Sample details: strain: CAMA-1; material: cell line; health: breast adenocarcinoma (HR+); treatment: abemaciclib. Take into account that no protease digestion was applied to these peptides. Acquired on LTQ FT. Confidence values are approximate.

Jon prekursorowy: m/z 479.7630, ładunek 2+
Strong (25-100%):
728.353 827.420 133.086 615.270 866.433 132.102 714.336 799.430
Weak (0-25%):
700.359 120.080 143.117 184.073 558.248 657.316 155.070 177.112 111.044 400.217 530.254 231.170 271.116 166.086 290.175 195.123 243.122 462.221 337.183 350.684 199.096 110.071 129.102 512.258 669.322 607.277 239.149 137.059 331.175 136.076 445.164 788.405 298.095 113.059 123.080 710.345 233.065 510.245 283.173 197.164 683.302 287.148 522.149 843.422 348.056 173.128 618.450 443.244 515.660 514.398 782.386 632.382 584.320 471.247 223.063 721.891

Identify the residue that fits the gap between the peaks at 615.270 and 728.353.
gap=113.083; residue=leucine or isoleucine (L/I); residue mass=113.084

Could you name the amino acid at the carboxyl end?
Leucine or isoleucine, written L/I.

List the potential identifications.
- GLFGHCIVL, probability 0.99

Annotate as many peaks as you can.
132.10 [y1], 231.17 [y2], 584.32 [y5], 788.41 [y7], 512.26 [b5], 615.27 [b6], 728.35 [b7], 827.42 [b8], 710.35 [b7-H2O], 143.12 [a2], 700.36 [a7], 799.43 [a8], 471.25 [parent-NH3 2+], 298.10 [internal GHC], 445.16 [internal FGHC], 110.07 [imm. H], 120.08 [imm. F]

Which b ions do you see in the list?
b5, b6, b7 and b8.

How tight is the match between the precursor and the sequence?
Theory gives m/z 479.7626; the error is then +0.9 ppm.

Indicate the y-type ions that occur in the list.
y1, y2, y5 and y7.

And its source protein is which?
Protein YIPF3 (YIPF3, Q9GZM5), residues 225 to 233.